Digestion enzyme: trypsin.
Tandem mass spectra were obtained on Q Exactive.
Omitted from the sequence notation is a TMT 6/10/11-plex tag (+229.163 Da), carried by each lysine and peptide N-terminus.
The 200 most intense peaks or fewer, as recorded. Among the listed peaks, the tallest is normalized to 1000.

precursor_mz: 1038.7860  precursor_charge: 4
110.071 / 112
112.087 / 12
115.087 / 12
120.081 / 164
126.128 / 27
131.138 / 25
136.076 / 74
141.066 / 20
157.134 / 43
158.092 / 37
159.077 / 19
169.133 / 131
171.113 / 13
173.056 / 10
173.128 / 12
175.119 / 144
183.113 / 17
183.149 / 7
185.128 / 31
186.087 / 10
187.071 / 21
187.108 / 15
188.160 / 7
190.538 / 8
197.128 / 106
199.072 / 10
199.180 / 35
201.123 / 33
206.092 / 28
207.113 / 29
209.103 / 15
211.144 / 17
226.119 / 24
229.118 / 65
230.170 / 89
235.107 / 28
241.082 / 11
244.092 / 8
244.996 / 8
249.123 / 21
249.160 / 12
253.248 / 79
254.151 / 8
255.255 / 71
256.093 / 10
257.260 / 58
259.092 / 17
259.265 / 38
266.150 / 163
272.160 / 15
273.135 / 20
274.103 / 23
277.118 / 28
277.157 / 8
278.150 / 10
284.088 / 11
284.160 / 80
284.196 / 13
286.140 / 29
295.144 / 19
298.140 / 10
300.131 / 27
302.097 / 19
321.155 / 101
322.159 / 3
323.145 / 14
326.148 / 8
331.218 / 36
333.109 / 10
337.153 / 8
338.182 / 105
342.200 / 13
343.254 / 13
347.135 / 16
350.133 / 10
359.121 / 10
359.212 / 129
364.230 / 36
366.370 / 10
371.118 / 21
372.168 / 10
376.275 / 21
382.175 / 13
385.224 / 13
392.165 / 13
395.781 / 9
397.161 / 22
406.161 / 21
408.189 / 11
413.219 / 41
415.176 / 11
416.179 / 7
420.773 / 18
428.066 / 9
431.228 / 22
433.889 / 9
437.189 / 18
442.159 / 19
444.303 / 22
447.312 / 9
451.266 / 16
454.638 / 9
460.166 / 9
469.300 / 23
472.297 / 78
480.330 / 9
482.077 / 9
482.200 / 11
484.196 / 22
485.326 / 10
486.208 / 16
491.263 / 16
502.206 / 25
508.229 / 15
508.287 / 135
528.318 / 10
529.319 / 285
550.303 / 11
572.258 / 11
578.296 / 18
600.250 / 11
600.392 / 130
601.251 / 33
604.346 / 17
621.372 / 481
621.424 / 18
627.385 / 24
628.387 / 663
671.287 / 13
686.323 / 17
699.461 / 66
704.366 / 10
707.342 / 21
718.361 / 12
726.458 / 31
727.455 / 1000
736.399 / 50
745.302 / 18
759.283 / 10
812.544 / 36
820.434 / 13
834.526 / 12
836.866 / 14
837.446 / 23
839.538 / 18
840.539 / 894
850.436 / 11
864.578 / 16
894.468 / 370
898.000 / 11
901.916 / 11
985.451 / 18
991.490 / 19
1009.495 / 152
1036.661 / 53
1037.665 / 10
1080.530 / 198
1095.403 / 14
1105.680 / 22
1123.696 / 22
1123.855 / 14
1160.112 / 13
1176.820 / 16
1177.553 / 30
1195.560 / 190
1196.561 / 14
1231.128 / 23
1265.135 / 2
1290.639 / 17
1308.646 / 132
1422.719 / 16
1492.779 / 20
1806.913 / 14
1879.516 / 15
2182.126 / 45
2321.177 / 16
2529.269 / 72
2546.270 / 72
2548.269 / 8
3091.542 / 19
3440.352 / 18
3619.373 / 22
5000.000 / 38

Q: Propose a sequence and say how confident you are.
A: ELGVVIPVSFFEEANNAHYNSIAIIDADGTDLGIYR (almost certain, 99%)

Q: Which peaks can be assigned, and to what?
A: 110.071 is H immonium, 112.087 is R-NH3 immonium, 120.081 is F immonium, 126.128 is reporter ion, 131.138 is reporter ion, 136.076 is Y immonium, 141.066 is int(GT-H2O), 157.134 is int(IA-CO), 158.092 is y1-NH3, 159.077 is int(GT), 169.133 is int(PV-CO), 171.113 is int(LG), 173.056 is int(DG), 173.128 is int(SI-CO), 175.119 is y1, 183.113 is int(SI-H2O), 183.149 is int(IP-CO), 185.128 is int(IA), 186.087 is int(AN), 187.071 is int(DA), 187.108 is int(VS), 197.128 is int(PV), 201.123 is int(SI), 207.113 is int(SF-CO), 209.103 is int(AH), 211.144 is int(IP), 229.118 is int(ID), 230.170 is whole tag, 235.107 is int(SF), 241.082 is int(EE-H2O), 244.092 is int(ADG), 249.123 is int(FE-CO), 249.160 is int(IY-CO), 254.151 is int(SIA-H2O), 256.093 is int(DGT-H2O), 259.092 is int(EE), 266.150 is int(PVS-H2O), 272.160 is int(SIA), 274.103 is int(DGT), 277.118 is int(FE), 277.157 is int(IY), 284.160 is int(PVS), 284.196 is int(LGI), 286.140 is int(DLG), 295.144 is int(FF), 300.131 is int(ANN), 302.097 is int(DAD), 321.155 is y2-NH3, 322.159 is y2-NH3 iso1, 323.145 is int(NAH), 331.218 is a1, 338.182 is y2, 342.200 is int(IID), 359.121 is int(DADG), 359.212 is b1, 372.168 is int(AHY), 382.175 is int(SFF), 406.161 is int(FEE), 415.176 is int(HYN), 431.228 is int(PVSF), 437.189 is int(NNAH), 444.303 is a2, 451.266 is y3, 472.297 is b2, 486.208 is int(NAHY), 491.263 is y4-NH3, 502.206 is int(HYNS), 508.287 is y4, 529.319 is b3, 578.296 is int(PVSFF), 600.392 is a4, 604.346 is y5-NH3, 621.372 is y5, 628.387 is b4, 699.461 is a5, 707.342 is int(PVSFFE), 727.455 is b5, 736.399 is y6, 812.544 is a6, 837.446 is y7, 840.539 is b6, 894.468 is y8, 991.490 is y9-H2O, 1009.495 is y9, 1036.661 is b8, 1037.665 is b8 iso1, 1080.530 is y10, 1105.680 is b9-H2O, 1123.696 is b9, 1177.553 is y11-H2O, 1195.560 is y11, 1196.561 is y11 iso1, 1265.135 is b21-H2O(2+), 1290.639 is y12-H2O, 1308.646 is y12, 1806.913 is y17, 2529.269 is b21-H2O

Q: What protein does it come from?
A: N-carbamoylputrescine amidase (KIW84_057219, A0A9D4X2J8, Pisum sativum), residues 84 to 119; the same sequence is also encoded elsewhere (other genes: 1).

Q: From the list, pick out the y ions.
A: y1, y2, y3, y4, y5, y6, y7, y8, y9, y10, y11, y12 and y17.

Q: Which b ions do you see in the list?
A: b1, b2, b3, b4, b5, b6, b8 and b9.